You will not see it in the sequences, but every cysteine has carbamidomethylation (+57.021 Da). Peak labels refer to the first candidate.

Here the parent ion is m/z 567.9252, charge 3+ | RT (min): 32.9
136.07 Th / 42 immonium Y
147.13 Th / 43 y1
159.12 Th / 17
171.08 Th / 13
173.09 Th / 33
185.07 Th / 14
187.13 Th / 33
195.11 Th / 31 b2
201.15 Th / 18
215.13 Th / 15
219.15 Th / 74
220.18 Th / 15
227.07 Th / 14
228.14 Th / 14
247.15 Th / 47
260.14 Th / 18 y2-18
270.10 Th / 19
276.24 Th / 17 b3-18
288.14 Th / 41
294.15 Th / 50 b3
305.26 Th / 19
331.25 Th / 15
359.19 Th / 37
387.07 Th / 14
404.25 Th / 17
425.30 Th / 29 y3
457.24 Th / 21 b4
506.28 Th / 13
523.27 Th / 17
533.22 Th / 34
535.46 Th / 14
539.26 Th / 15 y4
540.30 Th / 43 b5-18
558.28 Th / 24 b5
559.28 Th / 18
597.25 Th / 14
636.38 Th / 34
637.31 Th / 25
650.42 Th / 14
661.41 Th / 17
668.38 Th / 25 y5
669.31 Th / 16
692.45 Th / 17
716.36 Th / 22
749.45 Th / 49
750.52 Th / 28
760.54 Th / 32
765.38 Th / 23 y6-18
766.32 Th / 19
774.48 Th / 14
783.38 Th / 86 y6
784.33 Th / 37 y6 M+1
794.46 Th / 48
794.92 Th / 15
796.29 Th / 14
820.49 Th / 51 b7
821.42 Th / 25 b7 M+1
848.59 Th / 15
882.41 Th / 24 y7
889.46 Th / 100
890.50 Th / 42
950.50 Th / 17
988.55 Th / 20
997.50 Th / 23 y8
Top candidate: GHVYTFDVDENFMK
Estimated confidence: 0.99
Modified residues: none
Precursor mass error: +1.9 ppm
Explained intensity: 35%
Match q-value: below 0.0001
From protein: tRNA methyltransferase complex GCD14 subunit (Nmar_0690, A9A497)
Taxon: Nitrosopumilus maritimus
Precursor neutral mass: 1700.754 Da

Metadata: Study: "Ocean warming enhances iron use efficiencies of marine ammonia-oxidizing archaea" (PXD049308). Sample source (organism): Nitrosopumilus maritimus SCM1. Recorded for this sample: strain: SCM1; material: whole cells; medium: trace metal clean medium with 1 mM ammonia. The digesting enzyme was trypsin. Instrument used: Orbitrap Fusion. Fragment tolerance: 0.5 m/z.